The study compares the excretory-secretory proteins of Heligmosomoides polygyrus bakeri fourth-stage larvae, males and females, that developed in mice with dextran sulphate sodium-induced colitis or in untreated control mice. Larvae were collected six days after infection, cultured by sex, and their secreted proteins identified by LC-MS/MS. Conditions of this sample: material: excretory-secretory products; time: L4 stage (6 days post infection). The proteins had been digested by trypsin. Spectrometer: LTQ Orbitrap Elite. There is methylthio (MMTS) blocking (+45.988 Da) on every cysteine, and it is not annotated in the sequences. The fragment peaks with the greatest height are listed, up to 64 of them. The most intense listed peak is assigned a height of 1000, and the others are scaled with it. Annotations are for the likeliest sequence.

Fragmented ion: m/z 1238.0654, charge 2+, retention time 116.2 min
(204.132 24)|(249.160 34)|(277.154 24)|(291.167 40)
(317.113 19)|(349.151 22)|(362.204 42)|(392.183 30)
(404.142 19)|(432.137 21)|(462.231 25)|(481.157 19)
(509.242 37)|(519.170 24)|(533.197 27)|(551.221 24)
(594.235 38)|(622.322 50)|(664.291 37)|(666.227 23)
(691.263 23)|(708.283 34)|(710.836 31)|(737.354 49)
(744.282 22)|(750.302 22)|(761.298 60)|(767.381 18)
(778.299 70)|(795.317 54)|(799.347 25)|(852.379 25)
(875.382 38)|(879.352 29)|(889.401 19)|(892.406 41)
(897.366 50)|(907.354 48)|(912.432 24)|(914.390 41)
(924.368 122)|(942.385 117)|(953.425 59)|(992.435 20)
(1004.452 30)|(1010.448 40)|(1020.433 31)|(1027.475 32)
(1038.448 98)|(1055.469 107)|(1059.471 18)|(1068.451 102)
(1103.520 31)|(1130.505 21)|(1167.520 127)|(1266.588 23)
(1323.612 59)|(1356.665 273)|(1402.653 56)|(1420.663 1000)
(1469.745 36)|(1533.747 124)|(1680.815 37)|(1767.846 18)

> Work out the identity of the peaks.
204.132: y2 | 291.167: y3 | 362.204: y4 | 509.242: y5 | 622.322: y6 | 737.354: y7 | 852.379: y8 | 953.425: y9 | 1068.451: y10 | 1167.520: y11 | 1266.588: y12 | 1323.612: y13 | 1420.663: y14 | 710.836: y14++ | 1533.747: y15 | 767.381: y15++ | 1680.815: y16 | 1767.846: y17 | 277.154: b2 | 392.183: b3 | 594.235: b5 | 708.283: b6 | 795.317: b7 | 942.385: b8 | 1055.469: b9 | 1004.452: y10-CH4SO | 1103.520: y11-CH4SO | 1356.665: y14-CH4SO | 1402.653: y14-H2O | 1469.745: y15-CH4SO | 691.263: b6-NH3 | 924.368: b8-H2O | 1038.448: b9-NH3 | 249.160: a2 | 914.390: a8 | 1027.475: a9 | 349.151: internal NSF | 404.142: internal SDNS | 432.137: internal DSDN | 481.157: internal YDSD

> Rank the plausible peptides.
LYDSDNSFLPGVVDTDDLM(ox)ASGK (almost certain, 99%)

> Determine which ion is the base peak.
The annotation at m/z 1420.663 is y14, which stands for the last 14 residues (PGVVDTDDLMASGK), charge 1+.

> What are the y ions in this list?
y2, y3, y4, y5, y6, y7, y8, y9, y10, y11, y12, y13, y14, y15, y16 and y17.

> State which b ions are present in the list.
b2, b3, b5, b6, b7, b8 and b9.

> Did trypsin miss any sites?
Missed cleavages: none.